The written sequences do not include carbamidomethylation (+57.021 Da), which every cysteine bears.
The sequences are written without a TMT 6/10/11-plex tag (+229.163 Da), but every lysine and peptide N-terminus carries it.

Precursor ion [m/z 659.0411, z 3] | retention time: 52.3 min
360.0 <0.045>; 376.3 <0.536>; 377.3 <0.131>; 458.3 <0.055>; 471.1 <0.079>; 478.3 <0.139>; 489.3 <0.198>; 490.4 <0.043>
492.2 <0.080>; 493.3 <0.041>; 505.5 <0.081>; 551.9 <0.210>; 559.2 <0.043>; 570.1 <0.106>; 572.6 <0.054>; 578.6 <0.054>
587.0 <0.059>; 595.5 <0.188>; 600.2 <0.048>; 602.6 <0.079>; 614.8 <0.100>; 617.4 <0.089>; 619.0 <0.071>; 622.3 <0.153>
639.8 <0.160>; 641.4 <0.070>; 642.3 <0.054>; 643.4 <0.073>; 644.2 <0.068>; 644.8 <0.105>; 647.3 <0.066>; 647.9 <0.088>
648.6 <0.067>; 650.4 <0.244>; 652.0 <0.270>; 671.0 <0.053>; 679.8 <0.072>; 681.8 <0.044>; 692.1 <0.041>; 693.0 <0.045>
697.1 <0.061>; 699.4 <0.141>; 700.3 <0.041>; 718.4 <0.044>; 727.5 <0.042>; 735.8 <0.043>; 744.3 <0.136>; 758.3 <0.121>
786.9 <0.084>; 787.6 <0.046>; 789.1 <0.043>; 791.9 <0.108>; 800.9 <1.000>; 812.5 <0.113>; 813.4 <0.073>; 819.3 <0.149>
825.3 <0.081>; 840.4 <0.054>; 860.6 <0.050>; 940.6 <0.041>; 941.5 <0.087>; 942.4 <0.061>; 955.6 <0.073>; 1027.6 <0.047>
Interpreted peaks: 376.3 = y1; 489.3 = y2; 617.4 = y3; 819.3 = y5; 600.2 = b3; 699.4 = b4; 812.5 = b5; 940.6 = b6; 1027.6 = b7; 622.3 = b9++; 800.9 = b12++; 377.3 = y1 13C; 490.4 = y2 13C; 700.3 = b4 13C; 813.4 = b5 13C
Call: LQEVLQSESDQLK
P(correct): 99%
PTMs: only the fixed ones
Explained intensity: 40%
Taxon: Homo sapiens
Observed mass: 1974.101 Da

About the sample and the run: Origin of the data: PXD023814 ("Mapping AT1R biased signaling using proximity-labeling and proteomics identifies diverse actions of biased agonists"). The biological material was derived from Homo sapiens. The sample: material: cells (streptavidin-enriched proximity-labeled proteins); genotype: doxycycline-inducible AT1R-APEX overexpression; extract: biotin-streptavidin enrichment; method: TMT multiplexed labeling, Orbitrap. The peptides result from digestion with trypsin. Fragmentation technique: CID. Low-resolution MS/MS; allow 0.5 m/z on fragment masses.